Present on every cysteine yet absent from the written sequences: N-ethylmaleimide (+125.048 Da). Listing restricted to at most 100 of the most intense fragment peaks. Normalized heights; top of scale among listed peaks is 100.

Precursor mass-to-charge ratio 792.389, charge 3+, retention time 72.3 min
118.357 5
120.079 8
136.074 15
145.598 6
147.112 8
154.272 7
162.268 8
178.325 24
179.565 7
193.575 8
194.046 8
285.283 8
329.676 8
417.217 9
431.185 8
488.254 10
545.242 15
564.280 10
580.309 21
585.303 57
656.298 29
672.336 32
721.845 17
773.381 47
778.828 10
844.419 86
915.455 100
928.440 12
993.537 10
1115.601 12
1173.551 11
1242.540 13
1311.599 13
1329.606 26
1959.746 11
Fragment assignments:
- 147.112: y1
- 488.254: y3
- 585.303: y4
- 672.336: y5
- 773.381: y6
- 844.419: y7
- 915.455: y8
- 928.440: b8
- 1173.551: b11
- 1329.606: b13-H2O
- 721.845: b14-H2O²⁺
- 136.074: Imm-Y
Call: ADNYLTHLSSASSLAATSPCLK (90%)
Modifications: only the fixed ones
Share of listed intensity explained: 62%
Backbone bonds with an ion: 9 of 21
Order not shown by the fragments: A1-L8, S9-A11, S12-L14, C20-L21

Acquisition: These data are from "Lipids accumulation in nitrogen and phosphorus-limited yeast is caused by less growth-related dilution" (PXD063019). The study covers Yarrowia lipolytica and Rhodotorula toruloides. Sample details: strain: IFO0880; material: cells; method: label-free data-dependent acquisition, Orbitrap Fusion Lumos. The proteins had been digested by trypsin. Fragmentation | HCD.